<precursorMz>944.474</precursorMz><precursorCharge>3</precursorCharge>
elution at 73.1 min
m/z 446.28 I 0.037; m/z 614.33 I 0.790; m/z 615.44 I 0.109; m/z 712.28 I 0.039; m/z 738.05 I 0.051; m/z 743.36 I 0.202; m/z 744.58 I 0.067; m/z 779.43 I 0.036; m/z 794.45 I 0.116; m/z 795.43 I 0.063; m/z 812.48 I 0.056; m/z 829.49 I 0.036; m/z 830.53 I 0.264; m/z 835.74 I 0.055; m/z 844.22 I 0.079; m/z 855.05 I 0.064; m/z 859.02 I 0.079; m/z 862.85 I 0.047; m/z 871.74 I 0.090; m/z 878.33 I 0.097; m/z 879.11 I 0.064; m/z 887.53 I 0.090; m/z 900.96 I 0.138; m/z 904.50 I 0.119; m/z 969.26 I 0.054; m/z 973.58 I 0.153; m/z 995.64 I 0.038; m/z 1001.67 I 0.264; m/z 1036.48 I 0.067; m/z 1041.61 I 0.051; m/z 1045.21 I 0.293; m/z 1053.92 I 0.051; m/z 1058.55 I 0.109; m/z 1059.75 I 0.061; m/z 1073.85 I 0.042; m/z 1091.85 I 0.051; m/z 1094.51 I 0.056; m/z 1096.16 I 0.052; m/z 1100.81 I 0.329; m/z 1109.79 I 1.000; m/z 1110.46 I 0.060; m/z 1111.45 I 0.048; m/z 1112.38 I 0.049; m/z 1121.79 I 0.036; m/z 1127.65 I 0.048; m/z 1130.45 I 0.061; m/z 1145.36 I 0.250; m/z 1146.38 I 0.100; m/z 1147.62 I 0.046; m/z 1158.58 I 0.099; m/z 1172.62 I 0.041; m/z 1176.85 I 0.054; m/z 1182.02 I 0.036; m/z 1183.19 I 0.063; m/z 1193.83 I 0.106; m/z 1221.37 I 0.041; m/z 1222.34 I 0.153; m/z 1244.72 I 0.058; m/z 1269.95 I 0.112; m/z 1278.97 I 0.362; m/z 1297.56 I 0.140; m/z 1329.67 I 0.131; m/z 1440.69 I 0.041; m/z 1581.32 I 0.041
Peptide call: THAATALEAVEGAAFFVSLDSEPAGLTR, very likely, 90%
Modifications: none | Intensity explained: 66% | Cleavages seen: 12 of 27 | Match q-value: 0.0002 | Measured neutral mass: 2830.400 Da | Residues the ladder does not order: T1-H2, A3-E11, G12-F15, L19-D20, P23-A24, T27-R28
Peak labels: 446.28 is y4, 614.33 is y6, 615.44 is y6 iso1, 743.36 is y7, 794.45 is b16++, 812.48 is y8-H2O, 830.53 is y8, 878.33 is b18-H2O++, 887.53 is b18++, 1001.67 is b20++, 1045.21 is b21++, 1058.55 is y10, 1094.51 is b11, 1100.81 is b22-H2O++, 1109.79 is b22++, 1127.65 is y11-H2O, 1145.36 is y11, 1146.38 is y11 iso1, 1193.83 is b24++, 1222.34 is b25++, 1244.72 is y12, 1278.97 is b26++, 1297.56 is y26++, 1440.69 is b15

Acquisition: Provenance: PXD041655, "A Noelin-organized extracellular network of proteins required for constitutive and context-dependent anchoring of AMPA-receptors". The study covers Mus musculus and Rattus norvegicus. Brain membranes solubilized in ComplexioLyte buffers, immunoprecipitated, run briefly on SDS-PAGE, silver-stained lanes cut into 2-3 sections, in-gel trypsin digestion; nanoLC C18 acetic acid/acetonitrile gradient, Orbitrap Elite positive mode, top-10 CID. Protease: trypsin. Ions fragmented via CID. Expect fragment mass errors of up to 0.5 m/z.